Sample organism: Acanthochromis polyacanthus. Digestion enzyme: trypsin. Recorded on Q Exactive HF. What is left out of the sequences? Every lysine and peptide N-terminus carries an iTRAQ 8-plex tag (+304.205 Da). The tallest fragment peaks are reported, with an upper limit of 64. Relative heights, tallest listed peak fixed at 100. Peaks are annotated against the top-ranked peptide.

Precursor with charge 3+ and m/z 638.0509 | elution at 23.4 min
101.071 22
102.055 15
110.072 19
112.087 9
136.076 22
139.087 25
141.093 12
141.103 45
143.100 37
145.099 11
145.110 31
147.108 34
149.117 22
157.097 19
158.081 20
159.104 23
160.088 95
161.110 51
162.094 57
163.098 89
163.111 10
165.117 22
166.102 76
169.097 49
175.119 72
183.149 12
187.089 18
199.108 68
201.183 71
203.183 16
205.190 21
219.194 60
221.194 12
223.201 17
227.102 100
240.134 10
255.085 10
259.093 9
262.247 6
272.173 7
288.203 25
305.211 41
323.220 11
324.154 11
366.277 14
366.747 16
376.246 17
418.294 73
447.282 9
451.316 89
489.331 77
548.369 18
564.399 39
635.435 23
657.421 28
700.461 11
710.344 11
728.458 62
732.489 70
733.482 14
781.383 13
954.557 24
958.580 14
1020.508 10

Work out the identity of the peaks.
y(1) (451.316), y(2) (564.399), y(3) (635.435), y(4) (732.489), y(4)++ (366.747), y(6) (958.580), b(1) (418.294), b(2) (489.331), b(4) (657.421), b(5) (728.458), b(7) (954.557), a(5) (700.461), internal APA (240.134), internal PEP (324.154), Imm-E (102.055), cleaved tag (305.211)

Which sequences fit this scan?
IAPAAPEPEPALK
Confidence in the match: secure

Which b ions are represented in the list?
b1, b2, b4, b5 and b7.